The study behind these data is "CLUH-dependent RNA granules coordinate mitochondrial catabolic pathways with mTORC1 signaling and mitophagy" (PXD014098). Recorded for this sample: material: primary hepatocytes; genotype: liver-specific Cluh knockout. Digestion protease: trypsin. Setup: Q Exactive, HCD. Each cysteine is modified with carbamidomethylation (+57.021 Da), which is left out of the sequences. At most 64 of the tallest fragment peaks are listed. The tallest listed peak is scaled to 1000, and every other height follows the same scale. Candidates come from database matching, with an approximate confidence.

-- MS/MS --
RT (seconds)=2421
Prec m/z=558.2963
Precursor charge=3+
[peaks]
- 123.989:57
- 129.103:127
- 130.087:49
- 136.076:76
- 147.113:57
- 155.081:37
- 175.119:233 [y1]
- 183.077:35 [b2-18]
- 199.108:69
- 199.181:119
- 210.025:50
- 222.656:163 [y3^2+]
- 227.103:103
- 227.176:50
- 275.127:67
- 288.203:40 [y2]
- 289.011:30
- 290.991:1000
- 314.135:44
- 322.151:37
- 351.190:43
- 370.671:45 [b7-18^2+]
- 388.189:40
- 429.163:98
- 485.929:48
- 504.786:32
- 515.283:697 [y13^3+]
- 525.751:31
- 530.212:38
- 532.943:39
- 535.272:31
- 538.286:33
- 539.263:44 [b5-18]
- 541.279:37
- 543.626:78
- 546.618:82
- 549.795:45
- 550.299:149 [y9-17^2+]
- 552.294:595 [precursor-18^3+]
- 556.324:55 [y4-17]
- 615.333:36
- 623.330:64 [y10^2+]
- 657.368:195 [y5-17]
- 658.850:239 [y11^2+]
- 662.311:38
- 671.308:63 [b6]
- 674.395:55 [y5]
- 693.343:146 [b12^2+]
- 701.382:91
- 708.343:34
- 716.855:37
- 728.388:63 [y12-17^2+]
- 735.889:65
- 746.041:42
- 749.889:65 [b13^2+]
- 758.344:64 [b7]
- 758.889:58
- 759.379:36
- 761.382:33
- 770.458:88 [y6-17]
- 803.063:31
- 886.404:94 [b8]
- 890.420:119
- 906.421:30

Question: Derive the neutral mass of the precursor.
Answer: It comes to 1671.867 Da, via (m/z − 1.00728) × 3.

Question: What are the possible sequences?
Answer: EARAENSQLTERIR
Conf.: 99%